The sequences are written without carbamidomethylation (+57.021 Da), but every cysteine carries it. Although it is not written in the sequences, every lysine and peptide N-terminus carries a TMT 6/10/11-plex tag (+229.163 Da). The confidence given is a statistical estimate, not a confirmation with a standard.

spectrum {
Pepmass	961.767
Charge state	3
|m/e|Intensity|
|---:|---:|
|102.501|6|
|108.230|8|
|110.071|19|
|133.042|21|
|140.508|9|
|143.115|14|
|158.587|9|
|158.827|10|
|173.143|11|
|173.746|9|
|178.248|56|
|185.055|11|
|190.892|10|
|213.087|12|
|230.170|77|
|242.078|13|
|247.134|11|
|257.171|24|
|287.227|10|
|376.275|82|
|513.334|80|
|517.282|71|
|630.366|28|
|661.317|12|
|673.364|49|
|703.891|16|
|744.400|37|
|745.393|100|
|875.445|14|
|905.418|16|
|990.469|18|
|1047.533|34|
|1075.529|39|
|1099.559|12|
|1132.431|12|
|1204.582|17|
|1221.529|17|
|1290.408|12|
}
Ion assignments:
745.393	b5
376.275	y1
513.334	y2
230.170	tag ion
517.282	b3
673.364	y3
1075.529	b8
744.400	y4
1047.533	a8
630.366	b4
257.171	y2++
133.042	imm(C(cam))
110.071	imm(H)
990.469	y6
1204.582	b9
905.418	b6
875.445	y5
ID: GTELDCGIETDSGVDDDMACHK [0.99]
Molecular formula: C110[13C]8H189N29[15N]2O46S3; Calculated monoisotopic mass: 2882.2774 Da; Matched intensity: 72%; Cleavages seen: 12 of 21; Protein's organism: Homo sapiens; Order not fixed by the main ion series: G1-E3, G7-I8, T10-D16

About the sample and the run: organism=Homo sapiens. Recorded for this sample: material: secretome (cell culture supernatant). Peptides were generated by digestion with trypsin. Spectrometer: Q Exactive.